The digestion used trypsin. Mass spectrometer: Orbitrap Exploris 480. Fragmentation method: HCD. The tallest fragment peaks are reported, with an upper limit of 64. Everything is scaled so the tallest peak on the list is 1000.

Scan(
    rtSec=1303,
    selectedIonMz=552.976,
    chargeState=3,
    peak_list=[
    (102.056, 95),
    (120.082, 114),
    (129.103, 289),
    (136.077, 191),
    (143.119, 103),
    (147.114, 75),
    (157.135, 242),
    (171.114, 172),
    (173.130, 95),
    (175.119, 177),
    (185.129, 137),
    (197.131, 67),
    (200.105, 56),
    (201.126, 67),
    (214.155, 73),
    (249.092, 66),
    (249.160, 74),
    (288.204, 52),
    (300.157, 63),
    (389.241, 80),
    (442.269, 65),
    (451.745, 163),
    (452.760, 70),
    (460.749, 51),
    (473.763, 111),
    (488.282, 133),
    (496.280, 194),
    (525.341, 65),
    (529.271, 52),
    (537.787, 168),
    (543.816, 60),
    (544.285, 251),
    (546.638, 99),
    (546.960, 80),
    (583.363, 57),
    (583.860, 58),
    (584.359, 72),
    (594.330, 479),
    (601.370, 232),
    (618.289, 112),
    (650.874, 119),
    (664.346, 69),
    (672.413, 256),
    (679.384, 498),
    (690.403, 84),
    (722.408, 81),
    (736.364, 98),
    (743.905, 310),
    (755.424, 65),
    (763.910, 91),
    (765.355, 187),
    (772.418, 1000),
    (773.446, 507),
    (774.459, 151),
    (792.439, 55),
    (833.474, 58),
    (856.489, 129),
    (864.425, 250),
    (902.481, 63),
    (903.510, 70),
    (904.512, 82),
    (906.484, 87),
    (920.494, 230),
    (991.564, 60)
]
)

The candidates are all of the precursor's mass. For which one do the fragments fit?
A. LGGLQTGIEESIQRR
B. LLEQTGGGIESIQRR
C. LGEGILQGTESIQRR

C.

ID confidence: 99%
Annotation:
175.119 → y1
473.763 → y8++
537.787 → y9++
594.330 → y10++
650.874 → y11++
679.384 → y12++
743.905 → y13++
772.418 → y14++
171.114 → b2
300.157 → b3
529.271 → y9-NH3++
763.910 → y14-NH3++
143.119 → a2
102.056 → immonium E